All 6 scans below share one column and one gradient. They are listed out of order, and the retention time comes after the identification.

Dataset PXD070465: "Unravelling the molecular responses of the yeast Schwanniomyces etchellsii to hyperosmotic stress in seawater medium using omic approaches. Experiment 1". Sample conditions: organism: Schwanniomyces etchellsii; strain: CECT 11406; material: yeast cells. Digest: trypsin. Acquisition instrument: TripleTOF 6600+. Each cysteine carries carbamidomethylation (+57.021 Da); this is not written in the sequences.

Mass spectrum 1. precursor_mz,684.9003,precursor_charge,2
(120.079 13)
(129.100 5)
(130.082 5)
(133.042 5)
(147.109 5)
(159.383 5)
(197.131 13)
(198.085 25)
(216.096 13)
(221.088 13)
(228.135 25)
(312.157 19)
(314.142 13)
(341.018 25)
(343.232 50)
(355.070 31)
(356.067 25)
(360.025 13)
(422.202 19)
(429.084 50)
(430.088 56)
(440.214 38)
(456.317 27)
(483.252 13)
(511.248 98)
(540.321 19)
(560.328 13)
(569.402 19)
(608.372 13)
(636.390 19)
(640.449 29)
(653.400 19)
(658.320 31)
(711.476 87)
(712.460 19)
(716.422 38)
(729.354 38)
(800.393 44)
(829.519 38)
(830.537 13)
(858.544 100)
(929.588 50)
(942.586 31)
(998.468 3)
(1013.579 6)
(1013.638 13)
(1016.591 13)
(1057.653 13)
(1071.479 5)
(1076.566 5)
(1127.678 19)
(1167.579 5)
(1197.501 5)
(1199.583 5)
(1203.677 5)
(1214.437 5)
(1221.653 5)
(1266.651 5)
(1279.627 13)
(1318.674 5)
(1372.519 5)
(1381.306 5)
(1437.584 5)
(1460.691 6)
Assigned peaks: {"120.08": "F immonium", "129.10": "y1-H2O", "197.13": "a2", "216.10": "int. SQ", "312.16": "b3", "343.23": "y3", "422.20": "b4-H2O", "440.21": "b4", "456.32": "y4", "511.25": "b5", "569.40": "y5", "658.32": "b6", "711.48": "y7", "729.35": "b7", "800.39": "b8", "858.54": "y8", "929.59": "y9", "1057.65": "y10"}
Proposed peptide: [Gln->pyro-Glu]-QISQAFAALLPVK
Chance of being right: 99%
RT (min): 42.4

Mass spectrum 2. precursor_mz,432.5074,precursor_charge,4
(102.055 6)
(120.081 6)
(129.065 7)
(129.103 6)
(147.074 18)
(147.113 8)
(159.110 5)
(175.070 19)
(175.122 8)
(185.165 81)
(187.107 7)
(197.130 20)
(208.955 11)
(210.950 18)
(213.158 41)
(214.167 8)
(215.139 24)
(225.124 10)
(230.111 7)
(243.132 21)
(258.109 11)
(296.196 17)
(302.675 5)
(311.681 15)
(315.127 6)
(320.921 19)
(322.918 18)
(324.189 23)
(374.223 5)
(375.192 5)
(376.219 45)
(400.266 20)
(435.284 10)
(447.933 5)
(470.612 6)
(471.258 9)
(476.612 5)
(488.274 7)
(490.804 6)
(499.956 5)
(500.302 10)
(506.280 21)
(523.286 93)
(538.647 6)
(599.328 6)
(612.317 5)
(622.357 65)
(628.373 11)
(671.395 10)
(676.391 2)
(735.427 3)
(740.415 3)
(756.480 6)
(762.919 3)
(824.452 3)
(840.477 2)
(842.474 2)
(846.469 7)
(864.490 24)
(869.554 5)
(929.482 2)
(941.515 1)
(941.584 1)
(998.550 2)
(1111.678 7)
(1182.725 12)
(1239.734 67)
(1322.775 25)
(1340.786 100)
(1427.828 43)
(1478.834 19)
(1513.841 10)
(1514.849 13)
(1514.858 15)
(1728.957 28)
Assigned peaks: {"102.06": "E immonium", "175.12": "y1", "185.17": "a2", "213.16": "b2", "400.27": "y3", "435.28": "y7++", "476.61": "y13+++", "488.27": "b5", "490.80": "y8-H2O++", "538.65": "y15+++", "628.37": "y5", "756.48": "y6", "869.55": "y7", "1111.68": "y9", "1182.73": "y10", "1239.73": "y11", "1322.78": "y12-H2O", "1340.79": "y12", "1427.83": "y13", "1514.86": "y14"}
Proposed peptide: IVSSTGALELKEVPKR
Chance of being right: 99%
RT (min): 13.6

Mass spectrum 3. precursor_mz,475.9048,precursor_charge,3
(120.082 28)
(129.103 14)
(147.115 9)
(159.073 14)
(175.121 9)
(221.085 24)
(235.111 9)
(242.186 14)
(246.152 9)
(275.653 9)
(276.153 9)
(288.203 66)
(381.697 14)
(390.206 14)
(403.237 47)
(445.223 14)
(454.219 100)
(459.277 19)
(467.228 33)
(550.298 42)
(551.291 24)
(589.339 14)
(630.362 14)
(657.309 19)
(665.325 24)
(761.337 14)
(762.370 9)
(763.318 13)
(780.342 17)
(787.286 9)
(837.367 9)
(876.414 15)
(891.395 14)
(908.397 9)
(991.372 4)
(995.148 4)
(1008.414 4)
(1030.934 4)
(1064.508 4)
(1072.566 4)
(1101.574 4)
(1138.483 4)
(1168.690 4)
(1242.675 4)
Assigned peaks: {"120.08": "F immonium", "175.12": "y1", "242.19": "b2", "275.65": "y4++", "288.20": "y2", "403.24": "y3", "550.30": "y4", "589.34": "b5", "665.33": "y5", "763.32": "y6-NH3", "780.34": "y6", "837.37": "y7", "876.41": "b8", "891.40": "y8-NH3", "908.40": "y8", "1138.48": "b10"}
Proposed peptide: IKEFAGDDFDLR
Chance of being right: 99%
RT (min): 20.0

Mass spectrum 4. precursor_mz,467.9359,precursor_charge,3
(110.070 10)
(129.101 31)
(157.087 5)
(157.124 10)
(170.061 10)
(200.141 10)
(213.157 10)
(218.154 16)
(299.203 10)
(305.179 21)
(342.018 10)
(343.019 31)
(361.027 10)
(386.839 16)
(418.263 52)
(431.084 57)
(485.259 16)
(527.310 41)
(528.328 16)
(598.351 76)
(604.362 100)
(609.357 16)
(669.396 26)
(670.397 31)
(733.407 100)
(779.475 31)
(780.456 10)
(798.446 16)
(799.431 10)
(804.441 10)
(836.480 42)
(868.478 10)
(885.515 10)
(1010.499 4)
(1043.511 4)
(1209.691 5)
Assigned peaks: {"129.10": "y1-H2O", "200.14": "b2", "213.16": "int. VI", "299.20": "b3", "305.18": "y3", "418.26": "y4", "527.31": "b5", "598.35": "b6", "604.36": "y6", "669.40": "b7", "733.41": "y7", "798.45": "b8", "804.44": "y8"}
Proposed peptide: KAVIDAAESVLSAK
Chance of being right: 99%
RT (min): 20.7

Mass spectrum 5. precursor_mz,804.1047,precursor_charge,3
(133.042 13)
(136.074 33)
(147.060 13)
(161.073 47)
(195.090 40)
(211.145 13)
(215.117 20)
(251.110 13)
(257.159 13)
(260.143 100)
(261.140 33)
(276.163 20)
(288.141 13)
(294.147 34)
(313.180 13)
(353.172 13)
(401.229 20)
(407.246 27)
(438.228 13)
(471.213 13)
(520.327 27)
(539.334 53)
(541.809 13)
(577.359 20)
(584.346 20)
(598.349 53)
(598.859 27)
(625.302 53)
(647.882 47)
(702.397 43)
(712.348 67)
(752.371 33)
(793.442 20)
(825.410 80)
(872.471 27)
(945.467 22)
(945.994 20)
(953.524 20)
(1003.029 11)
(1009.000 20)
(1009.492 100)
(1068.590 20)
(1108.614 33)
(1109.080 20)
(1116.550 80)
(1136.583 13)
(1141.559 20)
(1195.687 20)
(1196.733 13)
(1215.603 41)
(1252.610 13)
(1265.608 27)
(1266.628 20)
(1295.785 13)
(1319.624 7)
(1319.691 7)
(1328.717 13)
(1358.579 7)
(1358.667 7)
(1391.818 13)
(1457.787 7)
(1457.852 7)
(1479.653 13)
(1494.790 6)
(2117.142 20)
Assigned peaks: {"136.07": "Y immonium", "195.09": "b2", "211.15": "int. PI", "276.16": "y2", "401.23": "b8++", "407.25": "b4", "520.33": "b5", "541.81": "b11++", "598.35": "b12++", "625.30": "y5", "647.88": "b13++", "712.35": "y6", "793.44": "b15++", "825.41": "y7", "872.47": "b9", "945.99": "y17++", "1108.61": "y20++", "1116.55": "y9", "1195.69": "b12", "1215.60": "y10", "1328.72": "y11", "1457.85": "b14", "2117.14": "y19"}
Proposed peptide: GHVILGSHAPILVYQISPHDTR
Chance of being right: 99%
RT (min): 20.3

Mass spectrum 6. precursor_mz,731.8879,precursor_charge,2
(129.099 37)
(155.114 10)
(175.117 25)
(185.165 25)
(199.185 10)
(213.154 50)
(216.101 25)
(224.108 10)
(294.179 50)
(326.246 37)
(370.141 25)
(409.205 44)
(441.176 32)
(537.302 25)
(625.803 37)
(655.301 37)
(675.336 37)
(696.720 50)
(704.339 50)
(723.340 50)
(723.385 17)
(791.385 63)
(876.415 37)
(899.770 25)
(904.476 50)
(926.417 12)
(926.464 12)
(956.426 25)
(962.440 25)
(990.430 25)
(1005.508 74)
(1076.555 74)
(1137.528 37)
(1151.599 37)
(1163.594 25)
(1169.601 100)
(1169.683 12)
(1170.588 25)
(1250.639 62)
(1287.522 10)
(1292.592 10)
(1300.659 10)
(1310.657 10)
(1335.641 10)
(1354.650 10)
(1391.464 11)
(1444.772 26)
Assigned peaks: {"185.17": "a2", "213.15": "b2", "294.18": "y2", "326.25": "b3", "409.21": "y3", "537.30": "y4", "625.80": "y10++", "675.34": "y11++", "723.39": "precursor-NH3++", "876.42": "y7", "926.46": "b8", "1137.53": "y9", "1151.60": "b10-H2O", "1169.60": "b10", "1250.64": "y10"}
Proposed peptide: IVLFNHSDKDFK
Chance of being right: 99%
RT (min): 15.9